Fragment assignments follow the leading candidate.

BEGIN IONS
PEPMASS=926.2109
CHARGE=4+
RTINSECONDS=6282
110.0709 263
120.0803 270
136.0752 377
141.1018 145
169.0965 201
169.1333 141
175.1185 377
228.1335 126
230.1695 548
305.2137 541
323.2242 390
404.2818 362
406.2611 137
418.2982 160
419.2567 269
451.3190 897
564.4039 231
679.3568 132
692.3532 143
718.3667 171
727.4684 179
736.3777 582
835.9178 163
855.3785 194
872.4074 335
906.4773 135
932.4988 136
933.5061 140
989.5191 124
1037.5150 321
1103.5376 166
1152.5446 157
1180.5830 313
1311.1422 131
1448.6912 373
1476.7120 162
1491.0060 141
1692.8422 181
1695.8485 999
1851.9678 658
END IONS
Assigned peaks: F immonium 120.0803, y1 175.1185, int(GLG) 228.1335, tag ion 305.2137, b4 679.3568, b5-H2O 718.3667, b5 736.3777, y17++ 835.9178, y9 906.4773, b7 932.4988, b7 iso1 933.5061, b8 989.5191, y10 1037.5150, y11 1152.5446, y15 1476.7120
Possible identities:
  (+304.21)-SGETGPVGPP(+15.99)GSP(+15.99)GPP(+15.99)GPPGPPGPGIDMSAFAGLGQR, 0.15
  (+304.21)-SGETGPVGPP(+15.99)GSP(+15.99)GPPGPP(+15.99)GPPGPGIDMSAFAGLGQR, 0.15
The fragments leave the site open.
Precursor neutral mass: 3700.814 Da

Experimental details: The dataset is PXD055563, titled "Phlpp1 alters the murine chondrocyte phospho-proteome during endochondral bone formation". The material is from Mus musculus. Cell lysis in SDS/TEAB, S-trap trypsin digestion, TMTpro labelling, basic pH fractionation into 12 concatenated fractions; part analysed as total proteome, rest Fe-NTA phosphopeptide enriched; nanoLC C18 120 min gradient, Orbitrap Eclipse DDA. Conditions of this sample: material: chondrocytes; extract: total protein (unenriched); fraction: 02. The protease used was trypsin.